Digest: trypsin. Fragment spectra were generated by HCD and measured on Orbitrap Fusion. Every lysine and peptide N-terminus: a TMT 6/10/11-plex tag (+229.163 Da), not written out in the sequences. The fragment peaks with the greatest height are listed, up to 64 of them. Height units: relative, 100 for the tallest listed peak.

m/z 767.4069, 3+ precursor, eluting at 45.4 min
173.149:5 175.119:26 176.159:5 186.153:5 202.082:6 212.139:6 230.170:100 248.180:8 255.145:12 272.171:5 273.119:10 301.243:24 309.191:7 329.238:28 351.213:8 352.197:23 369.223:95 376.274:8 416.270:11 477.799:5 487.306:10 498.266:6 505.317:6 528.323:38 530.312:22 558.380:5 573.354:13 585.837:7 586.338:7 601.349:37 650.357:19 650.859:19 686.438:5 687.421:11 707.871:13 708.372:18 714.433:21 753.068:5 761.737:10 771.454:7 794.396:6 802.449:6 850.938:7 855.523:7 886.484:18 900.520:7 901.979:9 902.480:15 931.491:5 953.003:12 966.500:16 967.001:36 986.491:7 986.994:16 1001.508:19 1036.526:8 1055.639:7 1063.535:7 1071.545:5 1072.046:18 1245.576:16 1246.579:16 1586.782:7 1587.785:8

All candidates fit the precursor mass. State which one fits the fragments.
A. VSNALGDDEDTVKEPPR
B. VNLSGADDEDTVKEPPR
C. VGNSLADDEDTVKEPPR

Answer: A, VSNALGDDEDTVKEPPR.

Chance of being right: 99%
Peak annotations: tag ion at 230.170; y3 at 369.223; y7++ at 528.323; b4 at 601.349; b14++ M+1 at 967.001; b1 at 329.238; y1 at 175.119; a1 at 301.243; y3-NH3 at 352.197; b3 at 530.312; b5 at 714.433; y9++ M+1 at 650.859; y9++ at 650.357; b8 at 1001.508; b7 at 886.484; y10++ M+1 at 708.372; b10 M+1 at 1246.579; b10 at 1245.576; b14++ at 966.500; b13++ M+1 at 902.480; y10++ at 707.871; a4 at 573.354; y2-NH3 at 255.145; b2 at 416.270; int(TVKE) at 687.421; int(KE) at 487.306; int(SNA) at 273.119; p-NH3+++ at 761.737; b13++ at 901.979; y12 M+1 at 1587.785; y3-H2O at 351.213; b6 at 771.454; y7 at 1055.639; y8++ M+1 at 586.338; y16++ at 986.491; y8++ at 585.837; y12 at 1586.782; y5 at 855.523; int(SN) at 202.082; y4 at 498.266; y2 at 272.171; int(TVK) at 558.380; y6++ at 477.799; a5 at 686.438